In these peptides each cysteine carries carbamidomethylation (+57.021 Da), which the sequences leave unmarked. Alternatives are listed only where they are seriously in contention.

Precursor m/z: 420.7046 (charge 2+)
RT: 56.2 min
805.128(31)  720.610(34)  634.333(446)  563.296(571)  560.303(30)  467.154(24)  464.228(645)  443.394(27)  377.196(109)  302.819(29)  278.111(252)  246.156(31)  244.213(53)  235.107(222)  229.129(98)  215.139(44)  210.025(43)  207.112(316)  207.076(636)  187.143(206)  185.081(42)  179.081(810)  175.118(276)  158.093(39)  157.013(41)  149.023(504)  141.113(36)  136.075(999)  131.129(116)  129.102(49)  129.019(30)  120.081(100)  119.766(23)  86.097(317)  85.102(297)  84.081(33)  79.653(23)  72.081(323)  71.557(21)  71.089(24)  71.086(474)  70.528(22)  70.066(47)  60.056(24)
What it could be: {"(+43.01)-YAVSMAR": "confident, 99%"}
Modifications: carbamylation on the N-terminus; Monoisotopic mass: 839.3960 Da; Mass error: -1.6 ppm; Measured neutral mass: 839.395 Da
Annotation:
72.081 → imm(V)
136.075 → imm(Y)
158.093 → y1-NH3
175.118 → y1
179.081 → a1
207.076 → b1
229.129 → y2-NH3
246.156 → y2
278.111 → b2
377.196 → y3
464.228 → y4
563.296 → y5
634.333 → y6

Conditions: The sample originates from Homo sapiens. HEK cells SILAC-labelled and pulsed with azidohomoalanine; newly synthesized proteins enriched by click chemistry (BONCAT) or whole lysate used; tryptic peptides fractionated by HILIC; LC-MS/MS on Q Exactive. Conditions of this sample: material: cultured cells; fraction: HILIC fraction 7. Protease: trypsin. Fragmentation was carried out by HCD.